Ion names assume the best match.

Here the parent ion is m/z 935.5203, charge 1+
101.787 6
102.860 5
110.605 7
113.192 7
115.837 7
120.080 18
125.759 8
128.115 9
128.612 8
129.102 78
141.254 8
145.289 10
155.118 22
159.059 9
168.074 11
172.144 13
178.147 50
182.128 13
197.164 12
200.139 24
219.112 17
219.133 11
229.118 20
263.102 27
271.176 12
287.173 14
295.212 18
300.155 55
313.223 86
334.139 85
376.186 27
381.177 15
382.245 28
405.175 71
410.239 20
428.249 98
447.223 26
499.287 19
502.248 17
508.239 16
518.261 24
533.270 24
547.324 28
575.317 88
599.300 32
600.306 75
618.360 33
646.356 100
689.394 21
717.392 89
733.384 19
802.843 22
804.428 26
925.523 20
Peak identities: 219.13 = y(2) +SL, 200.14 = b(2) +KA, 313.22 = b(3) +I, 428.25 = b(4) +D, 575.32 = b(5) +F, 646.36 = b(6) +A, 717.39 = b(7) +A, 804.43 = b(8) +S, 410.24 = b(4)-H2O, 172.14 = a(2), 547.32 = a(5), 618.36 = a(6), 689.39 = a(7), 300.16 = AID internal, 334.14 = DFA internal, 376.19 = IDF internal, 405.18 = DFAA internal, 447.22 = AIDF internal, 120.08 = immonium F
Potential peptides: {"KAIDFAASL": "99%"}
Mods: none
Chemical formula: C43H70N10O13
Monoisotopic mass: 934.5124 Da
Taxon: Homo sapiens

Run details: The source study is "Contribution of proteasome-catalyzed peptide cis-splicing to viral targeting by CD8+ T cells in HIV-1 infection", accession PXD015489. Sample species: Homo sapiens. The study asks whether proteasome-catalyzed peptide cis-splicing generates HLA class I-bound HIV-1 epitopes on infected cells. HLA-I peptides were immunoprecipitated from HIV-1-infected and uninfected human cell lines (C8166 T cells and CD4.221 single HLA allele transfectants) and sequenced de novo by LC-MS/MS to find spliced viral peptides. Conditions of this sample: strain: CD4.221 HLA-C*03:03 transfectant; material: B cell line cells; treatment: HIV-1 NL4-3 infection; extract: HLA class I-bound peptides (W6/32 immunoprecipitation). The peptides were analyzed without enzymatic digestion. Spectrometer: Orbitrap Fusion Lumos.